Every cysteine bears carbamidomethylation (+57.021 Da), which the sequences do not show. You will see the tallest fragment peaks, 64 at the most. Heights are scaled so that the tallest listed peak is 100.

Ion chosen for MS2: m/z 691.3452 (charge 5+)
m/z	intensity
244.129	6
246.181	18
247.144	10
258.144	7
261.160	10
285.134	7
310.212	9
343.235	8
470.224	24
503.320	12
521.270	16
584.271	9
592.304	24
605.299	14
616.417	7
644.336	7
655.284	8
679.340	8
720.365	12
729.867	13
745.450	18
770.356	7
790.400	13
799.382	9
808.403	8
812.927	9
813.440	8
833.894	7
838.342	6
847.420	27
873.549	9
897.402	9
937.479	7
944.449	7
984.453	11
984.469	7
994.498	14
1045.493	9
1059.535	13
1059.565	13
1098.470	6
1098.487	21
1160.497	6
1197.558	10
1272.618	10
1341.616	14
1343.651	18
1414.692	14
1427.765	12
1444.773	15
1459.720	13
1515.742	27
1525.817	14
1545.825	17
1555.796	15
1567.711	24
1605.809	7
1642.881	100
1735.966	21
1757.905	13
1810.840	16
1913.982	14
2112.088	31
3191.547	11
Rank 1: GSVFLFHACAHNPTGVDPTQEQWKEISAVVK
P(correct): 90%
PTMs: only the fixed ones
Theoretical neutral mass: 3451.6983 Da
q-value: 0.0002
Measured neutral mass: 3451.690 Da
Peak identities: {"y2": 246.181, "y5": 503.320, "y7": 745.450, "y8": 873.549, "y12": 1444.773, "y13": 1545.825, "y14": 1642.881, "y15": 1757.905, "y17": 1913.982, "y19": 2112.088, "b3": 244.129, "b12": 1341.616, "b14 2+": 770.356, "b17": 1810.840, "b22 2+": 1197.558, "y12-NH3": 1427.765, "y14-H2O 2+": 812.927, "y14-NH3 2+": 813.440, "y28-H2O": 3191.547, "b17-NH3 2+": 897.402, "internal TGV": 258.144, "internal PTGVD": 470.224, "internal PTQEQ": 584.271}

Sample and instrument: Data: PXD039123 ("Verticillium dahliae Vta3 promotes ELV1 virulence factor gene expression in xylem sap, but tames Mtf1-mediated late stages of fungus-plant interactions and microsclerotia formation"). This one is from Verticillium dahliae JR2. The sample: strain: JR2; material: mycelium; medium: potato dextrose medium; time: 5 days growth; extract: GFP-Trap pull-down eluate. Digestion of the proteins employed trypsin. Data acquired on Q Exactive HF. Fragment peaks have been charge-reduced to 1+ wherever their charge could be determined.